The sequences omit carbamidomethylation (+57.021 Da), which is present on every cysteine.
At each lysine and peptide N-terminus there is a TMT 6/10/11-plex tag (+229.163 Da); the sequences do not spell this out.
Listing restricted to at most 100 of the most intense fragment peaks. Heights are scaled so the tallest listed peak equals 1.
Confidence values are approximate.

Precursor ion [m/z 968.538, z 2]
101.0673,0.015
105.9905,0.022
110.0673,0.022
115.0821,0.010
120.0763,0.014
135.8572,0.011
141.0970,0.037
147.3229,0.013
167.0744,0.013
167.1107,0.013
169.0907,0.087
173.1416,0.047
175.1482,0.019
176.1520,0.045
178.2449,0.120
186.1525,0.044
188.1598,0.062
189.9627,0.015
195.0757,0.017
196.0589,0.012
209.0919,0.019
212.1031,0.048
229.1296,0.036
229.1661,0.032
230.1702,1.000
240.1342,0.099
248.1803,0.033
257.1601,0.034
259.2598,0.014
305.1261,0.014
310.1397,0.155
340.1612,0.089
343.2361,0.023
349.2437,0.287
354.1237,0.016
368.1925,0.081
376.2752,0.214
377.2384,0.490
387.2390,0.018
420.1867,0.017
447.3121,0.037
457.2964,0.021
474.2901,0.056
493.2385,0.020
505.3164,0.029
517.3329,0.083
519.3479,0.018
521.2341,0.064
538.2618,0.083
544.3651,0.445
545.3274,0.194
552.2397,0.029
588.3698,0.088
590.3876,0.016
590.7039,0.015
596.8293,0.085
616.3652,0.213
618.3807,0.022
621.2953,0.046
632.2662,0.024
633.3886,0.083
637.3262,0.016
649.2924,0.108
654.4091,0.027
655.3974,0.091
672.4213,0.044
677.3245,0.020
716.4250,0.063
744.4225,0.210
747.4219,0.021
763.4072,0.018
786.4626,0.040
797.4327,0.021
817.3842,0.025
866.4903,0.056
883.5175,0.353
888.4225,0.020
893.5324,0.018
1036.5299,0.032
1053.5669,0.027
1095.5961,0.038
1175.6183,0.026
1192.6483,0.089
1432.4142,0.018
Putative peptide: FPAAQPPDPNQPAK, probability 99%
PTMs: only the fixed ones
Theoretical neutral mass: 1935.0620 Da
Share of listed intensity explained: 77%
Bonds covered: 12 of 13
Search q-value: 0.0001
Order taken from the database: P7-D8
Ion assignments:
* 376.28 = y1
* 447.31 = y2
* 544.37 = y3
* 672.42 = y4
* 786.46 = y5
* 883.52 = y6
* 1095.60 = y8
* 1192.65 = y9
* 596.83 = y9++
* 377.24 = b1
* 474.29 = b2
* 545.33 = b3
* 616.37 = b4
* 744.42 = b5
* 654.41 = y4-H2O
* 655.40 = y4-NH3
* 866.49 = y6-NH3
* 1175.62 = y9-NH3
* 1036.53 = b8-NH3
* 349.24 = a1
* 517.33 = a3
* 588.37 = a4
* 716.43 = a5
* 212.10 = internal PN
* 240.13 = internal PAA
* 310.14 = internal PPD
* 340.16 = internal PNQ
* 368.19 = internal PAAQ
* 521.23 = internal PPDPN
* 552.24 = internal PDPNQ
* 649.29 = internal PPDPNQ
* 230.17 = tag ion

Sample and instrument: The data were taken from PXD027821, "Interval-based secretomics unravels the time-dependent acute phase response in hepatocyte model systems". Source organism: Homo sapiens. Proteins were digested with trypsin. Instrument used: Q Exactive.